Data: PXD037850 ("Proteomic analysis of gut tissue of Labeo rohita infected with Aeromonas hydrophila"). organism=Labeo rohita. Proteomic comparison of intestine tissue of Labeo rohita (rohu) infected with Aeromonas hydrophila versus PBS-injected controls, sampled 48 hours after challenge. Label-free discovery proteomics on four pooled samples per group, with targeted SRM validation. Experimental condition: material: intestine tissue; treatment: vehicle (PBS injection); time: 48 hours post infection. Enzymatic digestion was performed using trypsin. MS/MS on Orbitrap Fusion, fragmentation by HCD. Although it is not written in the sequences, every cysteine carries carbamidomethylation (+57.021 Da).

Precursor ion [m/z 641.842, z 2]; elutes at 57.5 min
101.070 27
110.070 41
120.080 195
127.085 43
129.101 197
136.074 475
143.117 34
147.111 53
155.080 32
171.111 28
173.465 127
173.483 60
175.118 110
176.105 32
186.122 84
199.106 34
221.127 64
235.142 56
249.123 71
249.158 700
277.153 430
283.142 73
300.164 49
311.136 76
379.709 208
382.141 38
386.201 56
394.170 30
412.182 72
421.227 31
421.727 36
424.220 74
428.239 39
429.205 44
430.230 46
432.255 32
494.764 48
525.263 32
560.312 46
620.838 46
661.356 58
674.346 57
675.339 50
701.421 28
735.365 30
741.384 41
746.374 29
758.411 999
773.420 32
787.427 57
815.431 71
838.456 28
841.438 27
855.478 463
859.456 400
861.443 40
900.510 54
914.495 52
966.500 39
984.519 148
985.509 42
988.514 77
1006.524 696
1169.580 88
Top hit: IYFTPTQSGLR [near certain]
Monoisotopic mass: 1281.6717 Da
Share of listed intensity explained: 71%
Measured neutral mass: 1281.669 Da
Ion assignments:
101.070 27 Q immonium
110.070 41 ?
120.080 195 F immonium
127.085 43 ?
129.101 197 ?
136.074 475 Y immonium
143.117 34 internal-GL-CO
147.111 53 ?
155.080 32 ?
171.111 28 internal-GL
173.465 127 ?
173.483 60 ?
175.118 110 y1
176.105 32 ?
186.122 84 ?
199.106 34 internal-TP
221.127 64 internal-FT-CO
235.142 56 ?
249.123 71 internal-FT
249.158 700 a2
277.153 430 b2
283.142 73 internal-YF-CO
300.164 49 ?
311.136 76 internal-YF
379.709 208 y7²⁺
382.141 38 ?
386.201 56 internal-QSGL
394.170 30 internal-YFT-H2O
412.182 72 internal-YFT
421.227 31 y8-H2O²⁺
421.727 36 ?
424.220 74 b3
428.239 39 ?
429.205 44 ?
430.230 46 y8²⁺
432.255 32 y4
494.764 48 y9-H2O²⁺
525.263 32 b4
560.312 46 y5
620.838 46 ?
661.356 58 y6
674.346 57 ?
675.339 50 ?
701.421 28 ?
735.365 30 ?
741.384 41 y7-NH3
746.374 29 ?
758.411 999 y7
773.420 32 ?
787.427 57 ?
815.431 71 ?
838.456 28 ?
841.438 27 y8-H2O
855.478 463 ?
859.456 400 y8
861.443 40 ?
900.510 54 ?
914.495 52 ?
966.500 39 ?
984.519 148 ?
985.509 42 ?
988.514 77 y9-H2O
1006.524 696 y9
1169.580 88 y10